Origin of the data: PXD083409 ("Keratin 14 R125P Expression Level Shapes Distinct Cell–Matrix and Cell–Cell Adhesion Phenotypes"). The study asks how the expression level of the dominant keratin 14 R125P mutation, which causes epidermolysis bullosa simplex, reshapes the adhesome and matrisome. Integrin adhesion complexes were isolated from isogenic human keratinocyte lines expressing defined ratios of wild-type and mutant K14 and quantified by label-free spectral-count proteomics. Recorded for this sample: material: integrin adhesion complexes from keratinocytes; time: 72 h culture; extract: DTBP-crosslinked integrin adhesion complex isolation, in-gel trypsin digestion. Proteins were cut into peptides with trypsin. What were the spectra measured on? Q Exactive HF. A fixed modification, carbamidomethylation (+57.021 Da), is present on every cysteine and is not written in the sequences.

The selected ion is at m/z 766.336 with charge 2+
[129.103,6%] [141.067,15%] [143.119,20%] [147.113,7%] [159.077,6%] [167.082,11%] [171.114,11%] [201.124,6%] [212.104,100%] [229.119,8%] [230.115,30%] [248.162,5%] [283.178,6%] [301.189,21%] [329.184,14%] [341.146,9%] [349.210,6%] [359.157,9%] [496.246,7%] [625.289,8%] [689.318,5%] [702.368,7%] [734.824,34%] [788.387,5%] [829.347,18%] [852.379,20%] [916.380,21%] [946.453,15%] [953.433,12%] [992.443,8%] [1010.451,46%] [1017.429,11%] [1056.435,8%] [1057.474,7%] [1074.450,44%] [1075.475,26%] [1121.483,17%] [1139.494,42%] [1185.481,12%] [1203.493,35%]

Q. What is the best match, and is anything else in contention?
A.
1) GTAVEGTSGM(+15.99)EM(+15.99)TTK (99%)

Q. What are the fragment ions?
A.
129.10 y1-H2O
141.07 b2-H2O
143.12 AV-CO internal
147.11 y1
159.08 b2
171.11 AV internal
201.12 VE-CO internal
212.10 b3-H2O
229.12 VE internal
230.12 b3
248.16 y2
301.19 a4
329.18 b4
349.21 y3
496.25 y4
625.29 y5
829.35 y7
852.38 y8-CH4SO
916.38 y8
953.43 y9-CH4SO
1010.45 y10-CH4SO
1017.43 y9
1056.44 y10-H2O
1074.45 y10
1139.49 y11-CH4SO
1185.48 y11-H2O
1203.49 y11